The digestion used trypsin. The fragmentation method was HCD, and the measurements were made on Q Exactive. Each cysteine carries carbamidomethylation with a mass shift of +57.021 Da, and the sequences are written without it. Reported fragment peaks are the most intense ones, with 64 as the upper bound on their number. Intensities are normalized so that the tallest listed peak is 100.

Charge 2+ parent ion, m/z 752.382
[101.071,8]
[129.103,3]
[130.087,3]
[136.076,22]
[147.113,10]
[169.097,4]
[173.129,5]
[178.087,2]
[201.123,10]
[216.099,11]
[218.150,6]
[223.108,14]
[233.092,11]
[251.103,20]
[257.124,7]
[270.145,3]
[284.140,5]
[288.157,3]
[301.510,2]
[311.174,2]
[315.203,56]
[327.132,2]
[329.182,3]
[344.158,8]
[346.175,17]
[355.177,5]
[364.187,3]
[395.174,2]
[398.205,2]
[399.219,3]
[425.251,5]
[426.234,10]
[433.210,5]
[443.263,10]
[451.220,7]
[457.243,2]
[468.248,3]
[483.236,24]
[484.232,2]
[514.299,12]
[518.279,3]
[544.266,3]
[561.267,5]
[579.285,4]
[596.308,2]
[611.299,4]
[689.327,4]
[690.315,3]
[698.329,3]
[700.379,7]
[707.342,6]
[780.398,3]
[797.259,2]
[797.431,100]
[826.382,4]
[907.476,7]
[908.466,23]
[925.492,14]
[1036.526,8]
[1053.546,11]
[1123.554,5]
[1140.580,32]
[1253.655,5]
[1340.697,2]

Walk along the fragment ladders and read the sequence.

At charge 2+, a precursor m/z of 752.382 gives a neutral mass of 1502.749 Da.

y-ion series, C-terminus onward, starting at 19.018 (water plus a proton):
y1 147.113: +128.095 = K
y2 218.150: +71.037 = A
y3 315.203: +97.053 = P
y4 443.263: +128.060 = Q
y5 514.299: +71.036 = A
y6 700.379: +186.080 = W
y7 797.431: +97.052 = P
y8 925.492: +128.061 = Q
y9 1053.546: +128.054 = Q
y10 1140.580: +87.034 = S
y11 1253.655: +113.075 = L/I
y12 1340.697: +87.042 = S
Step from the last y ion to MH+: 163.06 = Y

b series, N-terminal end first, starting from the mass of a proton (1.007):
b2 251.103: +250.096 = possibly S + Y (order not shown)
b3 364.187: +113.084 = L/I
b4 451.220: +87.033 = S
b5 579.285: +128.065 = Q
b6 707.342: +128.057 = Q

The peptide assignment is YSLSQQPWAQPAK, for which the calculated mass is 1502.752 Da. The ladders do not distinguish L from I.

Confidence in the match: high, 99%
Fragment ions: Imm-Q = 101.071; y(1)-H2O = 129.103; y(1)-NH3 = 130.087; Imm-Y = 136.076; y(1) = 147.113; int(PA) = 169.097; y(2)-NH3 = 201.123; int(SQ) = 216.099; y(2) = 218.150; a(2) = 223.108; b(2)-H2O = 233.092; b(2) = 251.103; int(QQ) = 257.124; int(SLS-H2O) = 270.145; int(PW) = 284.140; int(SLS) = 288.157; int(LSQ-H2O) = 311.174; y(3) = 315.203; int(LSQ) = 329.182; int(SQQ) = 344.158; b(3)-H2O = 346.175; int(PWA) = 355.177; b(3) = 364.187; y(7) 2+ = 399.219; y(4)-H2O = 425.251; y(4)-NH3 = 426.234; b(4)-H2O = 433.210; y(4) = 443.263; b(4) = 451.220; int(LSQQ) = 457.243; int(QPWA) = 483.236; y(5) = 514.299; b(5)-H2O = 561.267; b(5) = 579.285; b(6)-H2O = 689.327; b(6)-NH3 = 690.315; y(6) = 700.379; b(6) = 707.342; y(7)-NH3 = 780.398; y(7) = 797.431; y(8)-NH3 = 908.466; y(8) = 925.492; y(9)-NH3 = 1036.526; y(9) = 1053.546; y(10)-NH3 = 1123.554; y(10) = 1140.580; y(11) = 1253.655; y(12) = 1340.697